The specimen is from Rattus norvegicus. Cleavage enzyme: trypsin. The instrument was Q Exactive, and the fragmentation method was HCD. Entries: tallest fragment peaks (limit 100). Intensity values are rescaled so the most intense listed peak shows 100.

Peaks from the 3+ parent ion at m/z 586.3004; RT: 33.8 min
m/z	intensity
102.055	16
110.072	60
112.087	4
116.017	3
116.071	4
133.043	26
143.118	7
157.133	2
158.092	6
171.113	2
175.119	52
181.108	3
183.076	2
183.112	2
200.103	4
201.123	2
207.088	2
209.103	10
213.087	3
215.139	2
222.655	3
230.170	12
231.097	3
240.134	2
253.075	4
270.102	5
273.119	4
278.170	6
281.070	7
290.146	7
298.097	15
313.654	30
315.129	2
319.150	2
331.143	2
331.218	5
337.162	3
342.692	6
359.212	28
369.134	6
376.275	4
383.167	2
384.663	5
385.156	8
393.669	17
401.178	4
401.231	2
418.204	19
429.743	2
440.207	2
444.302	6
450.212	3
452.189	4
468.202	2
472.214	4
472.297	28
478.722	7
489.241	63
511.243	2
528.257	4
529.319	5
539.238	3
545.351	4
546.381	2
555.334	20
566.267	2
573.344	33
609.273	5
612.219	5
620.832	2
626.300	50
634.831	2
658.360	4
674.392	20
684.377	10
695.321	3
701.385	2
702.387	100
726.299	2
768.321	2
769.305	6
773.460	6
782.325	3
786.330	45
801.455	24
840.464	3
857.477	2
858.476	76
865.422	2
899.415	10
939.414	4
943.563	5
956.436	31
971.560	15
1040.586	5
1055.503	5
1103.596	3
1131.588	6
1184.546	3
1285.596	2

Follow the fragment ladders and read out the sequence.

With m/z 586.3004 and charge 3+, the precursor has a neutral mass of 1755.879 Da.

The y ladder begins at 19.018 (water plus a proton) and is read from the C-terminus:
y1 175.119: +156.101 = R
y2 290.146: +115.027 = D
y3 418.204: +128.058 = Q
y4 489.241: +71.037 = A
y5 626.300: +137.059 = H
y6 786.330: +160.030 = C(+57.02)
y7 899.415: +113.085 = L/I
y8 956.436: +57.021 = G
y9 1055.503: +99.067 = V
y10 1184.546: +129.043 = E
y11 1285.596: +101.050 = T
What is left from the last y ion to MH+: 471.29 = a gap that may be E + L/I, after taking off the terminal +229.16 (this step gives no order)

Starting from a proton (1.007), the b series reads from the N-terminus:
b1 359.212: +358.205 = E with the terminal +229.16
b2 472.297: +113.085 = L/I
b3 573.344: +101.047 = T
b4 702.387: +129.043 = E
b5 801.455: +99.068 = V
b6 858.476: +57.021 = G
b7 971.560: +113.084 = L/I
b8 1131.588: +160.028 = C(+57.02)

The matching peptide is [TMT6plex]-EITEVGLC[Carbamidomethyl]HAQDR; 1755.878 Da is its calculated mass. The ladders do not distinguish L from I.

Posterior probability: 0.99
Marked peaks:
  102.06 imm. E
  110.07 imm. H
  112.09 imm. R-NH3
  133.04 imm. C(cam)
  143.12 internal-GL-CO
  158.09 y1-NH3
  171.11 internal-GL
  175.12 y1
  181.11 internal-HA-CO
  200.10 internal-AQ
  209.10 internal-HA
  213.09 internal-TE-H2O
  215.14 internal-IT
  230.17 intact tag
  231.10 internal-TE
  270.10 internal-C[Carbamidomethyl]H-CO
  273.12 y2-NH3
  290.15 y2
  298.10 internal-C[Carbamidomethyl]H
  313.65 y5²⁺
  315.13 internal-AQD
  331.14 internal-GLC[Carbamidomethyl]
  331.22 a1
  337.16 internal-HAQ
  359.21 b1
  369.13 internal-C[Carbamidomethyl]HA
  384.66 y6-H2O²⁺
  385.16 y6-NH3²⁺
  393.67 y6²⁺
  401.18 y3-NH3
  418.20 y3
  444.30 a2
  450.21 y7²⁺
  452.19 internal-HAQD
  468.20 internal-GLC[Carbamidomethyl]H
  472.21 y4-NH3
  472.30 b2
  478.72 y8²⁺
  489.24 y4
  528.26 y9²⁺
  545.35 a3
  555.33 b3-H2O
  573.34 b3
  609.27 y5-NH3
  626.30 y5
  634.83 b9²⁺
  674.39 a4
  684.38 b4-H2O
  702.39 b4
  768.32 y6-H2O
  769.31 y6-NH3
  773.46 a5
  786.33 y6
  801.46 b5
  840.46 b6-H2O
  858.48 b6
  899.42 y7
  939.41 y8-NH3
  943.56 a7
  956.44 y8
  971.56 b7
  1055.50 y9
  1103.60 a8
  1131.59 b8
  1184.55 y10
  1285.60 y11